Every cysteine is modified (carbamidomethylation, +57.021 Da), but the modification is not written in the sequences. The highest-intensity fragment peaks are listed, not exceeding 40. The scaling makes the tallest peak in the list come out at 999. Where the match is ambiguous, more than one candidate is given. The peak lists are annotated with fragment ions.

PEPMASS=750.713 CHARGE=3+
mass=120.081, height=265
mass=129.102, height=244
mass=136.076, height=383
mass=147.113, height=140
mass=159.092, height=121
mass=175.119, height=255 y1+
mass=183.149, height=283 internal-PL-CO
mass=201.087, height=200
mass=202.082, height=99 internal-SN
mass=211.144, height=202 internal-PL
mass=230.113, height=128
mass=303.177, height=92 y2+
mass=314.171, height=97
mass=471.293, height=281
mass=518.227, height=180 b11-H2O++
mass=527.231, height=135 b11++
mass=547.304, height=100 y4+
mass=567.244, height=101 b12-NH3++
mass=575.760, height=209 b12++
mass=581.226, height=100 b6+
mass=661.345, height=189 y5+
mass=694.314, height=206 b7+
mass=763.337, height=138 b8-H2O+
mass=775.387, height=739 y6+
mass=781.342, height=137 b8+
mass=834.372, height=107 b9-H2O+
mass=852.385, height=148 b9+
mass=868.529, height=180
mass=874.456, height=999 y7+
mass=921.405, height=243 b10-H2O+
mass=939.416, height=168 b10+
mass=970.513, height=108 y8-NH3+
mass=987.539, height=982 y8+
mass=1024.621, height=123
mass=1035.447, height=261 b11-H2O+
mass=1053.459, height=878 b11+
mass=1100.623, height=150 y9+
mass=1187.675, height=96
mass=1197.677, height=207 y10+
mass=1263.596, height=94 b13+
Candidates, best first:
#1 DGVHGDISASNPLLVNNMLQR (99%)
PTMs: none
Chemical formula: C94H156N30O32S
Calculated monoisotopic mass: 2249.1223 Da
Intensity explained: 77%
Cleavages seen: 14 of 20
Measured neutral mass: 2249.117 Da
Order not fixed by the main ion series: D1-D6, M18-L19

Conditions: Protein digestion was performed with trypsin. Run on Q Exactive HF, fragmented with HCD.